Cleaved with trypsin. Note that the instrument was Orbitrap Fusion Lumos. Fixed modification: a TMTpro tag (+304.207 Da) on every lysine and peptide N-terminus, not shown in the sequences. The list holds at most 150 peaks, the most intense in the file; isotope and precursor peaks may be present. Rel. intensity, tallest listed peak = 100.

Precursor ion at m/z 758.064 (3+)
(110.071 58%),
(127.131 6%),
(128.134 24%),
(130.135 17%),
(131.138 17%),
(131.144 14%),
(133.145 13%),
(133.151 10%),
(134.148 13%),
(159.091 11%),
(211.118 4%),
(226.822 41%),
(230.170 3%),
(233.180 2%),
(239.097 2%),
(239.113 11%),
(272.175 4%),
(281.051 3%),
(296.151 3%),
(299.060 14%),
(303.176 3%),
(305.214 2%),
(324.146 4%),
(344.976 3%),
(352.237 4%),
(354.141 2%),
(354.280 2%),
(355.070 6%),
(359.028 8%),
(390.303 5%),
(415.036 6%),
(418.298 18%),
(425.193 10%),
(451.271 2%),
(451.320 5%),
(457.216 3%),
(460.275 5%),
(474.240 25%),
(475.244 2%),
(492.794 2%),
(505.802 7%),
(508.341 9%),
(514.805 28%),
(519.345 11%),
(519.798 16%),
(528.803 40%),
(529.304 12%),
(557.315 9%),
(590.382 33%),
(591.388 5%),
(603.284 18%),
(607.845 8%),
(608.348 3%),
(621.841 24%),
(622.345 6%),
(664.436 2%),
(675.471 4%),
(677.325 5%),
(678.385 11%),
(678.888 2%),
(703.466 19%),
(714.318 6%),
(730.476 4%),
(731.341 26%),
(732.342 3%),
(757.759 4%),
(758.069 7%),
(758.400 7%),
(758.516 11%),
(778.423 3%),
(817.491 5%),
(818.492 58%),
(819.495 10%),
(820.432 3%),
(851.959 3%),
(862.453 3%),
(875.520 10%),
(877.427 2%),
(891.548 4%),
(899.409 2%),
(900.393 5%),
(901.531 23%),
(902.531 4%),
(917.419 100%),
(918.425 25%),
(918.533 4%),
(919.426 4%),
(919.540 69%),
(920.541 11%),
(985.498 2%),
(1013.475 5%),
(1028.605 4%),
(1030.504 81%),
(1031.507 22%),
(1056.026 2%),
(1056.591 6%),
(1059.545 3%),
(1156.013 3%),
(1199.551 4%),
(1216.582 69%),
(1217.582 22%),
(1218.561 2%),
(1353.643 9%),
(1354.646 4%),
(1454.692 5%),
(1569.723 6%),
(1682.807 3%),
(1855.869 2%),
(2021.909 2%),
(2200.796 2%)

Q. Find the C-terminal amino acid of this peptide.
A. Arginine, written R.

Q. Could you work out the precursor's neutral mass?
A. Multiplying (m/z − 1.00728) by 3 gives a neutral mass of 2271.170 Da.

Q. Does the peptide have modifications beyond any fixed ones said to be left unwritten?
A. None.

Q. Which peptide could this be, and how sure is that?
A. ITAIDTHWIWQEGNQR - 99%

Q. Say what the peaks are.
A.
- y7, 917.419
- y8, 1030.504
- y9, 1216.582
- b6, 919.540
- imm(H), 110.071
- b5, 818.492
- b7(2+), 528.803
- b3, 590.382
- y6, 731.341
- y7 13C, 918.425
- y4, 474.240
- reporter, 128.134
- b8(2+), 621.841
- b6-18, 901.531
- y9 13C, 1217.582
- y8 13C, 1031.507
- b4, 703.466
- b1, 418.298
- y5, 603.284
- reporter, 130.135
- reporter, 131.138
- b7-18(2+), 519.798
- reporter, 131.144
- reporter, 133.145
- reporter, 134.148
- b7(2+) 13C, 529.304
- b9(2+), 678.385
- imm(W), 159.091
- int(TH), 239.113
- b2, 519.345
- b6 13C, 920.541
- reporter, 133.151
- int(THW), 425.193
- b5 13C, 819.495
- y10, 1353.643
- y12, 1569.723
- y6-17, 714.318
- b7, 1056.591
- reporter, 127.131
- b8(2+) 13C, 622.345
- y11, 1454.692
- y8-17, 1013.475
- b3 13C, 591.388
- y7-17, 900.393
- a1, 390.303
- y10(2+), 677.325
- int(TH-28), 211.118
- int(HW), 324.146
- b6-18 13C, 902.531
- a6, 891.548
- y7 13C2, 919.426
- y10 13C, 1354.646
- a7, 1028.605
- y9-17, 1199.551
- a4, 675.471
- y6 13C, 732.342
- y13, 1682.807
- int(HW-28), 296.151
- y4-17, 457.216
- y2, 303.176
- b9(2+) 13C, 678.888
- y7-18, 899.409
- b14(2+), 985.498
- y14(2+), 877.427
- y4 13C, 475.244
- int(DTH), 354.141
- tag ion, 305.214

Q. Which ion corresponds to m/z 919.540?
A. What appears at m/z 919.540 is b6, namely the first 6 residues (ITAIDT), charge 1+.

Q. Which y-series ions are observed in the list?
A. y2, y4, y5, y6, y7, y8, y9, y10, y11, y12, y13 and y14.

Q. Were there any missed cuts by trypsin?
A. Zero.

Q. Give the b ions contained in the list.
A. b1, b2, b3, b4, b5, b6, b7, b8, b9 and b14.